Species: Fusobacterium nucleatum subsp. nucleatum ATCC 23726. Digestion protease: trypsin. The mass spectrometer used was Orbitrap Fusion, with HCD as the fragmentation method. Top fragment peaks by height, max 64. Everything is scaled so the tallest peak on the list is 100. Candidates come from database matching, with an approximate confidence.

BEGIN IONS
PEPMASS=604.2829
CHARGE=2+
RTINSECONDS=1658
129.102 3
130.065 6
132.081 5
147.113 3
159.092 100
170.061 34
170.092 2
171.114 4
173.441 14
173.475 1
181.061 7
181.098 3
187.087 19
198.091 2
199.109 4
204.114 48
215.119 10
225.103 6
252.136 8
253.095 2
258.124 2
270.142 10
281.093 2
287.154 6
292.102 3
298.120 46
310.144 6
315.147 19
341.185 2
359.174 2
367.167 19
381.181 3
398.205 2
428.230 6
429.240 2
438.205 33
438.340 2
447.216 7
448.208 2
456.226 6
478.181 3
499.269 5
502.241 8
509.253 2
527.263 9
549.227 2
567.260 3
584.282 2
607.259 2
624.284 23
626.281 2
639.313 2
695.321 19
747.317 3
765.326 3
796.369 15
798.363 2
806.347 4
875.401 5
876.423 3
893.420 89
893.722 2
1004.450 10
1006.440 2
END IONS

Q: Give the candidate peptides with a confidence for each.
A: WQPTAWAGM(+31.99)K
Confidence in the match: 90%
Could also be: none

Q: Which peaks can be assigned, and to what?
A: [(129.10, "y_1-H2O"), (147.11, "y_1"), (159.09, "immonium W"), (171.11, "internal PT-CO"), (181.10, "internal PT-H2O"), (199.11, "internal PT"), (258.12, "internal AW"), (287.15, "a_2"), (298.12, "b_2-NH3"), (310.14, "y_2"), (315.15, "b_2"), (359.17, "internal TAW"), (367.17, "y_3"), (398.21, "internal QPTA"), (438.21, "y_4"), (447.22, "y_8^2+"), (456.23, "internal PTAW"), (478.18, "internal WAGM(+31.99)"), (502.24, "y_9-H2O^2+"), (527.26, "internal PTAWA"), (567.26, "b_5-NH3"), (584.28, "b_5"), (607.26, "y_5-NH3"), (624.28, "y_5"), (695.32, "y_6"), (796.37, "y_7"), (875.40, "y_8-H2O"), (893.42, "y_8"), (1004.45, "y_9-NH3")]

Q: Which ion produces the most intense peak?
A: The m/z 159.092 peak is immonium W, meaning the immonium ion of tryptophan.